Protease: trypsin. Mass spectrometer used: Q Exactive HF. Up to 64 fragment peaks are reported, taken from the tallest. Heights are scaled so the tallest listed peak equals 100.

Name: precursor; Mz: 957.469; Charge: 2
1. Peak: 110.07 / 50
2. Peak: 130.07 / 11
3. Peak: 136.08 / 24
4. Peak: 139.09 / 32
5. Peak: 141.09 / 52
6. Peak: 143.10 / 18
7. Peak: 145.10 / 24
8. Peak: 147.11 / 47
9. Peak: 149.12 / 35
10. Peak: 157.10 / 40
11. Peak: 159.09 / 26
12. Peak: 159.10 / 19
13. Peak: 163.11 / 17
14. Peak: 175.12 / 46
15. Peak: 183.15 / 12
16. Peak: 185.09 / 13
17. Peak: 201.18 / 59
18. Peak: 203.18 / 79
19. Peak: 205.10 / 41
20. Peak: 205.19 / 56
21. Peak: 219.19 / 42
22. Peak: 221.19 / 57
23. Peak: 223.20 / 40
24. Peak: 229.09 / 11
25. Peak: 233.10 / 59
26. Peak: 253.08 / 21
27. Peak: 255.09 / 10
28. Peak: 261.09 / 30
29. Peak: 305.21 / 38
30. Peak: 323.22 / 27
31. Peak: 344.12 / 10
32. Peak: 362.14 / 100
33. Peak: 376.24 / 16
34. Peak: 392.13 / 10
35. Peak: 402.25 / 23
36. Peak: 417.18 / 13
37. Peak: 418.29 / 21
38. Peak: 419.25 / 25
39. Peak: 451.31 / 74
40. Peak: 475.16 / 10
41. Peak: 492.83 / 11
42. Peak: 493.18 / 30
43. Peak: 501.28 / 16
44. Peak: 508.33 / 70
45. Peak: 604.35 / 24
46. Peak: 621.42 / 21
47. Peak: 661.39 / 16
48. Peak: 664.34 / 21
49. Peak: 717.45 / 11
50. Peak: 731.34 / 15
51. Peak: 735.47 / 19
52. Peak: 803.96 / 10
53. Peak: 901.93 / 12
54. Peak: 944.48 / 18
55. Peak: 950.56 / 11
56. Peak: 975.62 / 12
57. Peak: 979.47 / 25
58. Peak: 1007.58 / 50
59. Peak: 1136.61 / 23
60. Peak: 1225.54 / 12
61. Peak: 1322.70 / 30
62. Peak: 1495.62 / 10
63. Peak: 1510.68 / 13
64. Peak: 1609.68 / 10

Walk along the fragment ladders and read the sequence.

The precursor has m/z 957.469 and charge 2+, which gives a neutral mass of 1912.923 Da.

y series, read from the C-terminus, starting from water plus a proton (19.018):
y1 451.31: +432.29 = K(+304.21)
y2 508.33: +57.02 = G
y3 621.42: +113.09 = L/I
y4 735.47: +114.05 = N
y6 950.56: +215.09 = tentatively N + T, or Q + S, order unknown
y7 1007.58: +57.02 = G
y8 1136.61: +129.03 = E
y9 1322.70: +186.09 = W
From the final y ion to the full peptide (MH+): 591.23 = a stretch that the mass alone does not identify

b ions in order from the N-terminus, measured from a proton (1.007):
b2 233.10: +232.09 = tentatively M + T, order unknown
b3 362.14: +129.04 = E
b4 493.18: +131.04 = M

The complement of y 1322.70 lies 99.06 from b 493.18: V

That gives [gap 232.09]EMVWEG[gap 215.09]NLGK(itraq8); these steps do not settle the rest. Any L could be I.

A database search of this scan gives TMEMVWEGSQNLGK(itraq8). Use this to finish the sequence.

TM accounts for the 232.09 gap (calc. 232.088).
SQ accounts for the 215.09 gap (calc. 215.091).
Whole peptide: calculated 1912.933 Da, measured 1912.923.

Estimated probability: 0.99
Identified fragments:
  159.09 imm W
  205.10 a2
  233.10 b2
  344.12 b3-H2O
  362.14 b3
  392.13 internal MEM
  451.31 y1
  475.16 b4-H2O
  493.18 b4
  508.33 y2
  621.42 y3
  735.47 y4
  950.56 y6
  1007.58 y7
  1136.61 y8
  1322.70 y9